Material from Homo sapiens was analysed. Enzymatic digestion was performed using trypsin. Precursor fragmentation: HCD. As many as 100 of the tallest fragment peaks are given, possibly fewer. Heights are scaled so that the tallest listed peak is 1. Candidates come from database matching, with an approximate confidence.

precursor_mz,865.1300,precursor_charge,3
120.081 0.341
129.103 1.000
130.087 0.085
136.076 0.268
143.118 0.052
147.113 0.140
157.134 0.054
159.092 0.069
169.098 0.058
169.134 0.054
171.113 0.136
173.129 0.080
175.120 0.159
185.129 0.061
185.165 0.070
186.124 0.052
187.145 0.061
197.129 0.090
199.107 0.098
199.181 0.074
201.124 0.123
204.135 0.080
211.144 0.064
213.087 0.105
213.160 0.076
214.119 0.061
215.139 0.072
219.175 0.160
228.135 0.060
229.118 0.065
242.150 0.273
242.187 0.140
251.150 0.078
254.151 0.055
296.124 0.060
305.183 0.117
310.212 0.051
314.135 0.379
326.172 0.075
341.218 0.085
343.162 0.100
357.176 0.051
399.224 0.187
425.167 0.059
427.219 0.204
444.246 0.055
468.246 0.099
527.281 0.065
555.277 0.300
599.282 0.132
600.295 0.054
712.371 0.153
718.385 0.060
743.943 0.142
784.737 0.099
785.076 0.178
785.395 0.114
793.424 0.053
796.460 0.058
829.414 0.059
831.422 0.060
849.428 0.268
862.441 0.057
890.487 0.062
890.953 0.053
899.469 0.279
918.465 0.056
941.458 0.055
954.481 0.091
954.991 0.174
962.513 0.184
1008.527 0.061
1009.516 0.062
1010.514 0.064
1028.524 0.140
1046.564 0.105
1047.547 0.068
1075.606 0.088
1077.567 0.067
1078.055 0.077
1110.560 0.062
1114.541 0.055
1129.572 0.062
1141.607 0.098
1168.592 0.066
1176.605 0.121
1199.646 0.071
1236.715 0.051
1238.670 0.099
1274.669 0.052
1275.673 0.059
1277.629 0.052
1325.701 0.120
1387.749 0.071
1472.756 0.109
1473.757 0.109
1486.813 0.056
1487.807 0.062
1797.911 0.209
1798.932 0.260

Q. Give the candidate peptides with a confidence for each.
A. LKPTDIQPDIFSYLLHLMYTGK (near certain, 99%)

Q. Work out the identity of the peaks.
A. 147.11 -> y1, 204.14 -> y2, 305.18 -> y3, 468.25 -> y4, 599.28 -> y5, 712.37 -> y6, 849.43 -> y7, 962.51 -> y8, 1075.61 -> y9, 1238.67 -> y10, 1325.70 -> y11, 1472.76 -> y12, 793.42 -> y13++, 1797.91 -> y15, 899.47 -> y15++, 1077.57 -> y18++, 1176.61 -> y20++, 784.74 -> y20+++, 242.19 -> b2, 796.46 -> b7, 1008.53 -> b9, 129.10 -> y1-H2O, 130.09 -> y1-NH3, 186.12 -> y2-H2O, 831.42 -> y7-H2O, 890.95 -> y15-NH3++, 954.48 -> y16-H2O++, 954.99 -> y16-NH3++, 296.12 -> int PTD-H2O, 314.14 -> int PTD, 326.17 -> int PDI, 357.18 -> int DIQ, 427.22 -> int PTDI, 555.28 -> int PTDIQ, 120.08 -> imm(F), 136.08 -> imm(Y), 785.08 -> y20+++ 13C, 1473.76 -> y12 13C